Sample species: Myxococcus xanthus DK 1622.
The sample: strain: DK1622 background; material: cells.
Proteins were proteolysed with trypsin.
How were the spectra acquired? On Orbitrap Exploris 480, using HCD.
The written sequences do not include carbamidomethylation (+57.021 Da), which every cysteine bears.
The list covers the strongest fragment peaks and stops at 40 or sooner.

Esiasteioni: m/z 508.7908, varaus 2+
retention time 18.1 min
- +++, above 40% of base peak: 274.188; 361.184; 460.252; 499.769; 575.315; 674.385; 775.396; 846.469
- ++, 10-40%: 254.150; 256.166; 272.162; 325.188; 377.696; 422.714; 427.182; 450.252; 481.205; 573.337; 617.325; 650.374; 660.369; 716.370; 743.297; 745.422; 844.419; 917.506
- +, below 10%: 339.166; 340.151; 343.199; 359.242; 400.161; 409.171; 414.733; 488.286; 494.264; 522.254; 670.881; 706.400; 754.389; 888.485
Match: VATAVSELAR, probability 0.99
Modified residues: none
Calculated monoisotopic mass: 1015.5662 Da
Error: +0.8 ppm
Backbone bonds with an ion: 7 of 9
Taxon: Myxococcus xanthus
Order not shown by the fragments: L8-R10
Assignments:
254.150  b3-H2O
272.162  b3
325.188  b4-H2O
343.199  b4
359.242  y3
414.733  y8-H2O^2+
450.252  y9-H2O^2+
488.286  y4
575.315  y5
674.385  y6
745.422  y7
846.469  y8
917.506  y9